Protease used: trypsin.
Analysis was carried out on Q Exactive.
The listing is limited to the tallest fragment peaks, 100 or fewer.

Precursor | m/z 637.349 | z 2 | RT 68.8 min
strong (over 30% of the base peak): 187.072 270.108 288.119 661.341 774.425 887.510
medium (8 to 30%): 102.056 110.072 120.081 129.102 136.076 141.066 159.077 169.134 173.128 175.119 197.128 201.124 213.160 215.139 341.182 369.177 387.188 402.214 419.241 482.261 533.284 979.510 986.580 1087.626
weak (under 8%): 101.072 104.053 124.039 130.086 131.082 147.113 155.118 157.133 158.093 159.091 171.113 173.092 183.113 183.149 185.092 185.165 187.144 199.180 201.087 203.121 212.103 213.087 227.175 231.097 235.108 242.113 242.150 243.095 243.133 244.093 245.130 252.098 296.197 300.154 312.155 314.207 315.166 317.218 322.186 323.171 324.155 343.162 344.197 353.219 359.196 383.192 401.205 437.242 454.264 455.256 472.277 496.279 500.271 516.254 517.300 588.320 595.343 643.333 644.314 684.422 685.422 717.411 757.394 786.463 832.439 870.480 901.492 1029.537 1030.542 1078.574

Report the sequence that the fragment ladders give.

The precursor is at m/z 637.349, its charge is 2+, and its neutral mass is 1272.683 Da.

From the C-terminus, the y series, with water plus one proton (19.018) as its origin:
y1 175.119: +156.101 = R
y2 322.186: +147.067 = F
y3 419.241: +97.055 = P
y4 533.284: +114.043 = N
y5 661.341: +128.057 = Q
y6 774.425: +113.084 = L/I
y7 887.510: +113.085 = L/I
y8 986.580: +99.070 = V
y9 1087.626: +101.046 = T
Whole peptide (MH+) minus the last y ion: 186.06 = a gap, perhaps W, or A + D, or E + G

The b series is read from the N-terminus and starts from a proton (1.007):
b? 187.072: +186.065 = a gap, perhaps W, or A + D, or E + G
b? 288.119: +101.047 = T
b? 387.188: +99.069 = V
b? 500.271: +113.083 = L/I

What the steps support is [186.065 Da]TVLLQNPFR; they leave the rest open. Leu and Ile weigh the same, so both are written L.

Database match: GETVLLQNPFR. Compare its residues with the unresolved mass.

- GE: calculated 186.064, observed 186.065
The whole peptide comes to 1272.683 Da, against 1272.683 measured.

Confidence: 99%
Ions assigned:
| m/z | ion |
|---|---|
| 101.072 | imm. Q |
| 102.056 | imm. E |
| 120.081 | imm. F |
| 158.093 | y1-NH3 |
| 159.077 | a2 |
| 173.128 | internal TV-CO |
| 175.119 | y1 |
| 183.113 | internal TV-H2O |
| 185.165 | internal VL-CO |
| 187.072 | b2 |
| 199.180 | internal LL-CO |
| 201.124 | internal TV |
| 212.103 | internal NP |
| 213.087 | internal ET-H2O |
| 213.160 | internal VL |
| 227.175 | internal LL |
| 231.097 | internal ET |
| 242.150 | internal LQ |
| 245.130 | internal PF |
| 270.108 | b3-H2O |
| 288.119 | b3 |
| 296.197 | internal TVL-H2O |
| 314.207 | internal TVL |
| 322.186 | y2 |
| 369.177 | b4-H2O |
| 387.188 | b4 |
| 402.214 | y3-NH3 |
| 419.241 | y3 |
| 472.277 | a5 |
| 482.261 | b5-H2O |
| 500.271 | b5 |
| 516.254 | y4-NH3 |
| 533.284 | y4 |
| 595.343 | b6-H2O |
| 644.314 | y5-NH3 |
| 661.341 | y5 |
| 757.394 | y6-NH3 |
| 774.425 | y6 |
| 870.480 | y7-NH3 |
| 887.510 | y7 |
| 986.580 | y8 |
| 1087.626 | y9 |